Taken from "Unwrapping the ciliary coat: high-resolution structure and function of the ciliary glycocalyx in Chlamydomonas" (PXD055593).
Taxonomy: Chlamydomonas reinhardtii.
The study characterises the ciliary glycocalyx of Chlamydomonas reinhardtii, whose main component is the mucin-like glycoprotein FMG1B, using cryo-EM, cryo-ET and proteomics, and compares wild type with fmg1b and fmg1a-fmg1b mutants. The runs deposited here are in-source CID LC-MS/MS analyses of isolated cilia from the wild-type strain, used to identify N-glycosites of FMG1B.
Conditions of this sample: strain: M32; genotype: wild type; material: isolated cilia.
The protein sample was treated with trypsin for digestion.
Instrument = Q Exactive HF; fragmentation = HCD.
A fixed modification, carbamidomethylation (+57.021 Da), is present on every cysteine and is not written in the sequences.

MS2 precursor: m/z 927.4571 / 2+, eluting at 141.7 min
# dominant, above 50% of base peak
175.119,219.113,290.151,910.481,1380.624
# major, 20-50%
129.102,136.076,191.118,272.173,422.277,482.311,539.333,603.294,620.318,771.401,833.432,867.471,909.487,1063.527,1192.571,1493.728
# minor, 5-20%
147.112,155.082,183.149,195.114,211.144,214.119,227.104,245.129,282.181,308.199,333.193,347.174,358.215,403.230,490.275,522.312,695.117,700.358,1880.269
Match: FAAALGMETEMYGPPLR (secure, 99%)
PTMs: none; Formula: C83H128N20O24S2; Precursor mass error: +7.8 ppm; Matched intensity: 59%; Bond coverage: 10 of 16; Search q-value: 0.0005; From protein: SAM domain-containing protein (CHLRE_16g687966v5, A0A2K3CW66); Position in protein: 643-659; Protein's organism: Chlamydomonas reinhardtii; Neutral mass: 1852.900 Da
Assignments: 136.076 is immonium Y; 155.082 is GP internal; 175.119 is y1; 183.149 is PL-28 internal; 191.118 is a2; 195.114 is PP internal; 211.144 is PL internal; 214.119 is AAA internal; 219.113 is b2; 290.151 is b3; 308.199 is PPL internal; 482.311 is y4; 522.312 is y5-17; 539.333 is y5; 833.432 is y7; 1063.527 is y9; 1192.571 is y10; 1380.624 is y12; 1493.728 is y13